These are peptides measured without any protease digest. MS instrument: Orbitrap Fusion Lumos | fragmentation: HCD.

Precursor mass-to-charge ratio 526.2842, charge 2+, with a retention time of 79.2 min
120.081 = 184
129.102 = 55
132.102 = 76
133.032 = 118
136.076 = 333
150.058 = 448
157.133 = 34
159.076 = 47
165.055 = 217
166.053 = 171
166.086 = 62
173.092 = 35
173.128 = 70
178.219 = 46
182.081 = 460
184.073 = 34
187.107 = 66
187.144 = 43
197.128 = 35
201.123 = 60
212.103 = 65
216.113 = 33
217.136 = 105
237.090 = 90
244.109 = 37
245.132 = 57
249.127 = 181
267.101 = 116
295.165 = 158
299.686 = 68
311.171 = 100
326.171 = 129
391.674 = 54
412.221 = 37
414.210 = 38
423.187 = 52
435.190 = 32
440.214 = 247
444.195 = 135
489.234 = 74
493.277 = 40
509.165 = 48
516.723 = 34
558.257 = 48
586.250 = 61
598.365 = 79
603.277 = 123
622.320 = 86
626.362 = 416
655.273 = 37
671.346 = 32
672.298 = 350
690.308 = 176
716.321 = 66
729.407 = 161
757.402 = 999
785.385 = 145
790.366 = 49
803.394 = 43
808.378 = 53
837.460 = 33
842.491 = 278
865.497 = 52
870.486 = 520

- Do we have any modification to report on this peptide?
  Modifications to report: none.

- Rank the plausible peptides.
  DAARLVMLY, probability 98%

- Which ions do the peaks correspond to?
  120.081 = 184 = ?
129.102 = 55 = ?
132.102 = 76 = ?
133.032 = 118 = ?
136.076 = 333 = imm Y
150.058 = 448 = ?
157.133 = 34 = ?
159.076 = 47 = a2
165.055 = 217 = ?
166.053 = 171 = ?
166.086 = 62 = ?
173.092 = 35 = ?
173.128 = 70 = ?
178.219 = 46 = ?
182.081 = 460 = y1
184.073 = 34 = ?
187.107 = 66 = ?
187.144 = 43 = ?
197.128 = 35 = ?
201.123 = 60 = ?
212.103 = 65 = ?
216.113 = 33 = ?
217.136 = 105 = ?
237.090 = 90 = ?
244.109 = 37 = ?
245.132 = 57 = ?
249.127 = 181 = ?
267.101 = 116 = ?
295.165 = 158 = y2
299.686 = 68 = ?
311.171 = 100 = ?
326.171 = 129 = ?
391.674 = 54 = ?
412.221 = 37 = ?
414.210 = 38 = b4
423.187 = 52 = ?
435.190 = 32 = ?
440.214 = 247 = ?
444.195 = 135 = ?
489.234 = 74 = ?
493.277 = 40 = ?
509.165 = 48 = ?
516.723 = 34 = ?
558.257 = 48 = ?
586.250 = 61 = ?
598.365 = 79 = a6
603.277 = 123 = ?
622.320 = 86 = ?
626.362 = 416 = b6
655.273 = 37 = ?
671.346 = 32 = ?
672.298 = 350 = ?
690.308 = 176 = ?
716.321 = 66 = ?
729.407 = 161 = a7
757.402 = 999 = b7
785.385 = 145 = ?
790.366 = 49 = ?
803.394 = 43 = ?
808.378 = 53 = ?
837.460 = 33 = ?
842.491 = 278 = a8
865.497 = 52 = y7
870.486 = 520 = b8

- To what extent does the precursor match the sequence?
  From the calculated m/z, 526.2839, an error of +0.6 ppm follows.

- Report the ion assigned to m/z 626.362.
  At m/z 626.362 the ion is b6, which denotes the first 6 residues (DAARLV), charge 1+.

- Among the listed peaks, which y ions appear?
  y1, y2 and y7.